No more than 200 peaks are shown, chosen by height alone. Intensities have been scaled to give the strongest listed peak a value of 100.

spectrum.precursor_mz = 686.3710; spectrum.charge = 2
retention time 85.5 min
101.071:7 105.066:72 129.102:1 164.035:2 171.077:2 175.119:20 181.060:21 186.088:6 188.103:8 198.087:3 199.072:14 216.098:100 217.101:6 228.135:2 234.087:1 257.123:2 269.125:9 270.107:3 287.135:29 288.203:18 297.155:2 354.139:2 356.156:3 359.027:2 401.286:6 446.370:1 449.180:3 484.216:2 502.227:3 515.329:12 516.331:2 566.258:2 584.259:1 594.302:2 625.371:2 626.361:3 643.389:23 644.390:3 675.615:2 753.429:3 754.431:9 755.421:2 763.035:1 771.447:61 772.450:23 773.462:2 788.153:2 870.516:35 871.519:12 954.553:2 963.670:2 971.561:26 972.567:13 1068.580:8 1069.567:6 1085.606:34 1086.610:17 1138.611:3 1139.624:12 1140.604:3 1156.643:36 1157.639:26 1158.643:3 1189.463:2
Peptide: SQANTVQQNILR
Probability: 0.99
Elemental formula: C56H98N20O20
Mass error: +0.6 ppm
Matched intensity: 79%
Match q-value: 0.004
Source protein: Flagellin A (flaA, P0A0S1)
Protein positions: 496-507
Observed mass: 1370.727 Da
Cleavage: one end was not made by the enzyme
Residues the ladder does not order: S1-Q2
Peak annotations: y1 (175.119), y2 (288.203), y3 (401.286), y4 (515.329), y5 (643.389), y6 (771.447), y7 (870.516), y8 (971.561), y9 (1085.606), y10 (1156.643), b2 (216.098), b3 (287.135), b5 (502.227), y5-NH3 (626.361), y9-NH3 (1068.580), y10-NH3 (1139.624), b2-H2O (198.087), b2-NH3 (199.072), b3-H2O (269.125), b3-NH3 (270.107), b5-H2O (484.216), a2 (188.103), internal AN (186.088), internal VQ (228.135), internal QQ (257.123), Imm-Q (101.071), b2 isotope (217.101), y4 isotope (516.331), y5 isotope (644.390), y6 isotope (772.450), y7 isotope (871.519), y8 isotope (972.567), y9 isotope (1086.610), y10 isotope (1157.639), y10 2nd isotope (1158.643)

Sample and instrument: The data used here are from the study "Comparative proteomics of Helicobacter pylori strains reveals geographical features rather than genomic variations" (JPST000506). Conditions of this sample: organism: Helicobacter pylori. The protease used was trypsin.